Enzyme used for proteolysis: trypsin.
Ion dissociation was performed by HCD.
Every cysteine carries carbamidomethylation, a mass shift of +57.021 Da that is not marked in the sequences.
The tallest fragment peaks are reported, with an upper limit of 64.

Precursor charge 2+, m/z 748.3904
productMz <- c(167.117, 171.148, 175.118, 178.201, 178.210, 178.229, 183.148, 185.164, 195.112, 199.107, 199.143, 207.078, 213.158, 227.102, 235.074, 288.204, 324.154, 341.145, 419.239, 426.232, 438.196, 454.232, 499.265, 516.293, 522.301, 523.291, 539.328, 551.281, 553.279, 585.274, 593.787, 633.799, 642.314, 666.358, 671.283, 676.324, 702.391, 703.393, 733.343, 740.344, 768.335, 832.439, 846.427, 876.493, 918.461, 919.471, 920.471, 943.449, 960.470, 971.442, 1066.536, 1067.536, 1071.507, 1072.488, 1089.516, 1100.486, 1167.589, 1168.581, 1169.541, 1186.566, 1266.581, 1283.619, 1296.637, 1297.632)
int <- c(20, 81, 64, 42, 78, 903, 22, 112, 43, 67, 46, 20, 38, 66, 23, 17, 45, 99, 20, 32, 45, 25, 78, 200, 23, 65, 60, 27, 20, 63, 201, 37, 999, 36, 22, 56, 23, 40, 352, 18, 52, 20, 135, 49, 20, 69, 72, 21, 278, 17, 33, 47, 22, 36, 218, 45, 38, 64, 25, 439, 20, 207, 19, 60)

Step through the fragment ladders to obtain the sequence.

Neutral mass 1494.766 Da (precursor m/z 748.3904, 2+).

y fragments, read from the C-terminus, starting with one water and one proton (19.018):
y1 175.118: +156.100 = R
y3 419.239: +244.121 = a gap that could be F + P, or L/I + M
y4 516.293: +97.054 = P
y5 676.324: +160.031 = C(+57.02)
y6 733.343: +57.019 = G
y7 846.427: +113.084 = L/I
y8 960.470: +114.043 = N
y9 1089.516: +129.046 = E
y10 1186.566: +97.050 = P
y11 1283.619: +97.053 = P
Mass difference, last y ion to MH+: 212.15 = a gap that could be L/I + V

That gives {212.15}PPENLGCP{244.121}R; these steps do not settle the rest. Any L could be I.

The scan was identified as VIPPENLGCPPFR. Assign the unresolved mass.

212.15 = VI (calculated 212.152)
244.121 = PF (calculated 244.121)
Its calculated mass is 1494.765 Da, and the precursor gives 1494.766.

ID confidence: firm
Fragment ions:
int(PP-CO): 167.117
y1: 175.118
a2: 185.164
int(PP): 195.112
int(PE-CO): 199.107
b2: 213.158
int(PE): 227.102
int(PPE): 324.154
int(PEN): 341.145
y3: 419.239
int(PPEN): 438.196
int(PENL): 454.232
y4-NH3: 499.265
y4: 516.293
int(PPENL): 551.281
y10-NH3 2+: 585.274
y10 2+: 593.787
y11-NH3 2+: 633.799
y11 2+: 642.314
int(PENLGC): 671.283
y5: 676.324
y6: 733.343
y7: 846.427
y8-NH3: 943.449
y8: 960.470
y9-H2O: 1071.507
y9-NH3: 1072.488
y9: 1089.516
y10-NH3: 1169.541
y10: 1186.566
y11-NH3: 1266.581
y11: 1283.619